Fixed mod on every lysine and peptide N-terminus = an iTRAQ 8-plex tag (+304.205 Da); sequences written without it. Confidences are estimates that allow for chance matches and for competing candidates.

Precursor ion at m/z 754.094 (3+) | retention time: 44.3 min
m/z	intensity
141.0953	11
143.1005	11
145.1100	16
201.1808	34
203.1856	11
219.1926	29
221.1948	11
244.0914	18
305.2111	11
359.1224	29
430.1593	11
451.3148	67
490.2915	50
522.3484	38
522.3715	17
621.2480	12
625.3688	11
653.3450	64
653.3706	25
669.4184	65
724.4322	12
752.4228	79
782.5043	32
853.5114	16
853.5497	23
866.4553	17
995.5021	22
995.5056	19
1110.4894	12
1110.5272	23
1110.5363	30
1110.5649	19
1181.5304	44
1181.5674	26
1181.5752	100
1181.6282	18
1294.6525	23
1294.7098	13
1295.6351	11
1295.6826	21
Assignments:
m/z 451.3148: y1
m/z 522.3484: y2
m/z 669.4184: y3
m/z 782.5043: y4
m/z 853.5497: y5
m/z 490.2915: b2
m/z 653.3450: b3
m/z 752.4228: b4
m/z 866.4553: b5
m/z 995.5056: b6
m/z 1110.5363: b7
m/z 1181.5752: b8
m/z 1294.6525: b9
m/z 625.3688: a3
m/z 244.0914: int(NE)
m/z 305.2111: tag ion
Suggested sequence: GQYVNEDALIALFAK (confidence 99%)
Monoisotopic mass: 2259.2724 Da
Share of listed intensity explained: 59%
Cleavages seen: 13 of 14
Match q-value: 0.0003
Source protein: Phosphopentomutase (TEU_03465, A0A097QSK5)
Residues the ladder does not order: G1-Q2

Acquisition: Organism of origin: Thermococcus eurythermalis. Sample conditions: strain: A501; material: cells; medium: Thermococcales rich medium; genome: CP008887-CP008888. Proteolytic enzyme: trypsin. Acquired on TripleTOF 5600.